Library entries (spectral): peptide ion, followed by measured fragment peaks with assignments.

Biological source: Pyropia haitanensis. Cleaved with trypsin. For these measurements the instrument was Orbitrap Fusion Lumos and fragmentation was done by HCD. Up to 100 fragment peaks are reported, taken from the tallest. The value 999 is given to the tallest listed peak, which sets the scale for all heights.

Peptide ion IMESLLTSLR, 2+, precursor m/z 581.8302
* pic 120.080 / 68
* pic 121.656 / 24
* pic 136.076 / 60
* pic 169.133 / 389
* pic 175.119 / 126 (y1)
* pic 178.208 / 157
* pic 178.247 / 145
* pic 199.074 / 32
* pic 217.137 / 539 (a2)
* pic 233.164 / 76
* pic 245.132 / 191 (b2)
* pic 261.090 / 70 (internal ME)
* pic 288.203 / 64 (y2)
* pic 374.174 / 43 (b3)
* pic 375.240 / 50 (y3)
* pic 400.229 / 41
* pic 447.280 / 40
* pic 463.515 / 44
* pic 476.287 / 211 (y4)
* pic 518.315 / 54
* pic 589.368 / 299 (y5)
* pic 688.416 / 66
* pic 702.455 / 109 (y6)
* pic 703.467 / 65
* pic 789.486 / 459 (y7)
* pic 900.508 / 97 (y8-H2O)
* pic 901.529 / 58
* pic 904.483 / 131
* pic 918.529 / 999 (y8)
* pic 1049.568 / 299 (y9)
* pic 1050.554 / 158
Certainty: secure

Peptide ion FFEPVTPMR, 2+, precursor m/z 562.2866
* pic 116.680 / 24
* pic 120.063 / 30
* pic 120.080 / 399 (imm(F))
* pic 129.101 / 36
* pic 140.064 / 26
* pic 140.081 / 280
* pic 141.101 / 42
* pic 168.076 / 744
* pic 169.131 / 41
* pic 171.112 / 49
* pic 173.126 / 28
* pic 175.118 / 308 (y1)
* pic 178.205 / 73
* pic 178.243 / 176
* pic 229.119 / 37
* pic 266.113 / 106
* pic 267.149 / 504 (a2)
* pic 277.116 / 54
* pic 295.145 / 258 (b2)
* pic 304.157 / 73
* pic 308.170 / 80
* pic 309.160 / 41
* pic 336.170 / 77
* pic 337.159 / 49
* pic 350.695 / 88 (y6(2+))
* pic 386.195 / 74
* pic 403.219 / 203 (y3)
* pic 419.201 / 64
* pic 420.196 / 65
* pic 428.270 / 42
* pic 469.278 / 72
* pic 477.209 / 49
* pic 504.257 / 117 (y4)
* pic 516.320 / 115
* pic 552.809 / 151
* pic 553.318 / 108
* pic 603.328 / 67 (y5)
* pic 607.326 / 78
* pic 629.404 / 76
* pic 656.359 / 46
* pic 686.422 / 369
* pic 687.434 / 112
* pic 700.382 / 999 (y6)
* pic 710.330 / 68
* pic 720.403 / 90
* pic 787.470 / 274
* pic 811.410 / 57 (y7-H2O)
* pic 819.455 / 69
* pic 829.422 / 310 (y7)
* pic 839.385 / 69
* pic 840.481 / 70
* pic 858.502 / 128
* pic 937.544 / 65
* pic 939.549 / 42
* pic 948.494 / 78
* pic 955.561 / 787
* pic 976.484 / 48 (y8)
Certainty: secure

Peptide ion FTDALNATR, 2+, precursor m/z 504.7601
* pic 120.080 / 870 (imm(F))
* pic 121.309 / 57
* pic 123.729 / 57
* pic 129.101 / 94
* pic 136.076 / 71
* pic 147.112 / 79
* pic 149.045 / 537
* pic 150.046 / 189
* pic 161.576 / 55
* pic 167.055 / 200
* pic 175.119 / 122 (y1)
* pic 175.938 / 65
* pic 176.107 / 327
* pic 178.222 / 582
* pic 178.259 / 152
* pic 221.085 / 156
* pic 221.129 / 390 (a2)
* pic 231.113 / 100 (b2-H2O)
* pic 239.094 / 83
* pic 244.164 / 142
* pic 249.122 / 96 (b2)
* pic 262.153 / 74
* pic 281.051 / 278
* pic 283.048 / 121
* pic 288.122 / 78
* pic 299.063 / 705
* pic 301.061 / 394
* pic 344.978 / 190
* pic 346.144 / 101 (b3-H2O)
* pic 346.974 / 122
* pic 359.020 / 94
* pic 360.033 / 149
* pic 361.031 / 113
* pic 415.044 / 165
* pic 416.038 / 336
* pic 417.036 / 398
* pic 417.157 / 89
* pic 418.995 / 88
* pic 461.245 / 257 (y4)
* pic 511.329 / 109
* pic 574.332 / 320 (y5)
* pic 645.372 / 398 (y6)
* pic 760.398 / 999 (y7)
* pic 861.438 / 377 (y8)
* pic 862.425 / 182
* pic 871.414 / 123
Certainty: secure

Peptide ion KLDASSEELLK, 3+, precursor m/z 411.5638
* pic 115.086 / 153
* pic 121.668 / 41
* pic 129.067 / 50
* pic 129.102 / 353 (y1-H2O)
* pic 130.050 / 58
* pic 130.086 / 334 (y1-NH3)
* pic 141.101 / 88
* pic 142.107 / 72
* pic 143.081 / 308
* pic 143.118 / 157
* pic 147.113 / 643 (y1)
* pic 149.868 / 41
* pic 153.101 / 129
* pic 169.097 / 201
* pic 171.111 / 200
* pic 175.089 / 107
* pic 175.119 / 72
* pic 178.215 / 230
* pic 183.110 / 65
* pic 189.086 / 114
* pic 197.129 / 129
* pic 197.165 / 60
* pic 199.180 / 97
* pic 201.123 / 100
* pic 212.101 / 71
* pic 214.189 / 66 (a2)
* pic 215.138 / 85
* pic 217.083 / 132
* pic 226.629 / 107
* pic 229.119 / 102
* pic 240.135 / 607
* pic 241.086 / 66
* pic 241.138 / 999
* pic 242.191 / 99 (b2)
* pic 243.135 / 124
* pic 259.094 / 88
* pic 260.198 / 501 (y2)
* pic 261.206 / 66
* pic 266.149 / 88
* pic 267.154 / 110
* pic 269.170 / 155
* pic 270.148 / 76
* pic 311.175 / 206
* pic 312.176 / 761
* pic 313.183 / 93
* pic 314.209 / 59
* pic 328.117 / 83 (internal SEE-H2O)
* pic 329.224 / 64 (a3)
* pic 339.205 / 70 (b3-H2O)
* pic 340.190 / 161 (b3-NH3)
* pic 346.123 / 227 (internal SEE)
* pic 357.211 / 214 (b3)
* pic 367.215 / 68
* pic 372.181 / 96 (internal EEL)
* pic 373.281 / 216 (y3)
* pic 400.253 / 156
* pic 426.236 / 101
* pic 428.255 / 239 (b4)
* pic 484.312 / 181 (y4-H2O)
* pic 487.288 / 111 (a5)
* pic 497.274 / 214 (b5-H2O)
* pic 502.326 / 432 (y4)
* pic 503.322 / 79
* pic 515.286 / 106 (b5)
* pic 584.307 / 119 (b6-H2O)
* pic 602.315 / 99 (b6)
* pic 613.362 / 165 (y5-H2O)
* pic 620.315 / 217
* pic 631.369 / 278 (y5)
* pic 691.348 / 354
* pic 700.371 / 86
* pic 718.407 / 175 (y6)
Certainty: secure

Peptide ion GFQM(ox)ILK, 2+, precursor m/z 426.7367
* pic 101.071 / 50 (imm(Q))
* pic 120.081 / 552 (imm(F))
* pic 120.097 / 13
* pic 129.102 / 86 (y1-H2O)
* pic 130.066 / 12
* pic 130.086 / 132 (y1-NH3)
* pic 140.144 / 29
* pic 147.113 / 208 (y1)
* pic 147.139 / 12
* pic 157.134 / 17
* pic 165.102 / 14
* pic 171.113 / 17
* pic 177.103 / 999 (a2)
* pic 178.202 / 12
* pic 178.238 / 44
* pic 185.129 / 41
* pic 195.077 / 34
* pic 197.129 / 20
* pic 197.166 / 13
* pic 199.181 / 11
* pic 205.098 / 86 (b2)
* pic 211.181 / 117
* pic 212.105 / 18
* pic 217.134 / 38
* pic 233.132 / 37 (internal M(ox)I-CO)
* pic 239.176 / 185
* pic 242.143 / 13
* pic 242.190 / 28 (y2-H2O)
* pic 245.127 / 15
* pic 258.093 / 21
* pic 259.077 / 81
* pic 260.077 / 13
* pic 260.198 / 157 (y2)
* pic 261.129 / 26 (internal M(ox)I)
* pic 276.104 / 79 (internal QM(ox))
* pic 279.136 / 167
* pic 284.182 / 21
* pic 296.202 / 11
* pic 307.180 / 14
* pic 310.212 / 12
* pic 315.688 / 37
* pic 325.190 / 43
* pic 333.158 / 38 (b3)
* pic 344.168 / 52
* pic 347.187 / 11
* pic 348.710 / 16
* pic 352.262 / 25
* pic 371.177 / 44
* pic 372.163 / 104
* pic 373.173 / 18
* pic 373.283 / 68 (y3)
* pic 374.209 / 27
* pic 380.712 / 14
* pic 382.703 / 41
* pic 389.190 / 58 (internal QM(ox)I)
* pic 393.246 / 11
* pic 398.226 / 15 (y6(2+))
* pic 401.218 / 19
* pic 420.261 / 16
* pic 423.169 / 13 (internal FQM(ox))
* pic 429.178 / 13
* pic 429.300 / 12
* pic 438.274 / 15
* pic 439.287 / 11
* pic 456.317 / 71 (y4-CH4SO)
* pic 457.313 / 14
* pic 480.192 / 37 (b4)
* pic 484.262 / 38
* pic 502.277 / 35
* pic 520.318 / 124 (y4)
* pic 529.281 / 19 (b5-CH4SO)
* pic 536.265 / 10
* pic 548.250 / 15
* pic 565.275 / 12
* pic 566.369 / 101
* pic 567.354 / 280
* pic 584.381 / 199 (y5-CH4SO)
* pic 585.377 / 55
* pic 593.285 / 14 (b5)
* pic 630.371 / 74
* pic 631.355 / 203 (y5-NH3)
* pic 648.379 / 211 (y5)
Certainty: secure